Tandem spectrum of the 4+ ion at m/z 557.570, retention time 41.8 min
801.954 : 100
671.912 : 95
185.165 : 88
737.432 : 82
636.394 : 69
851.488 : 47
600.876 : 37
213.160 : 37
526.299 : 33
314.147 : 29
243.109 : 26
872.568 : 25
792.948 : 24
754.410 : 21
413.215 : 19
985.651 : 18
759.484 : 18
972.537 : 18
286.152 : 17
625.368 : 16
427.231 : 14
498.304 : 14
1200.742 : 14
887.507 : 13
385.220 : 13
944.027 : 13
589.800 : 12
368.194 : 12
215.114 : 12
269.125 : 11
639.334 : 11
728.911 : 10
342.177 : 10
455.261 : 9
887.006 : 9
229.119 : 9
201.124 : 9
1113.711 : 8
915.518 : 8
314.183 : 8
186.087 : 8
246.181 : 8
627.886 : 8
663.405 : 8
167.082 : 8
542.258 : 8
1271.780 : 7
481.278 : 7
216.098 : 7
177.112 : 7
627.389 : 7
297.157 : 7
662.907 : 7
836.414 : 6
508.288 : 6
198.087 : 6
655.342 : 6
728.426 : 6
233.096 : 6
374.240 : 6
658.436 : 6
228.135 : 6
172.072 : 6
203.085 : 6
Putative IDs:
1) LVAGGGAVEMAASQLLTRKQVK, 0.99
PTMs: none; Cleavages seen: 18 of 21; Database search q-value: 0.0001; Organism: Drosophila melanogaster; Stretches of unproven order: L1-V2, R18-K19, V21-K22
Fragment assignments:
246.181	y2
374.240	y3
658.436	y5
759.484	y6
872.568	y7
985.651	y8
1113.711	y9
1200.742	y10
600.876	y10^2
1271.780	y11
636.394	y11^2
671.912	y12^2
737.432	y13^2
801.954	y14^2
851.488	y15^2
887.006	y16^2
915.518	y17^2
944.027	y18^2
972.537	y19^2
213.160	b2
455.261	b6
526.299	b7
625.368	b8
754.410	b9
627.389	y11-H2O^2
627.886	y11-NH3^2
662.907	y12-H2O^2
663.405	y12-NH3^2
728.426	y13-H2O^2
792.948	y14-H2O^2
508.288	b7-H2O
185.165	a2
498.304	a7
172.072	int(GGG)
186.087	int(AGG)
198.087	int(SQ-H2O)
201.124	int(VE-CO)
203.085	int(MA)
216.098	int(SQ)
228.135	int(QV)
229.119	int(VE)
243.109	int(AGGG)
887.507	y16^2 isotope

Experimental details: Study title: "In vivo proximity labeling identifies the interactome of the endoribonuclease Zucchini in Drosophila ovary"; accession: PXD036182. The biological material was derived from Drosophila melanogaster. The sample: material: ovary; genotype: transgenic Zucchini-TurboID; treatment: bait: Zucchini-TurboID; extract: streptavidin-enriched biotinylated peptides. Cleavage enzyme: trypsin. These are HCD spectra acquired on Orbitrap Eclipse.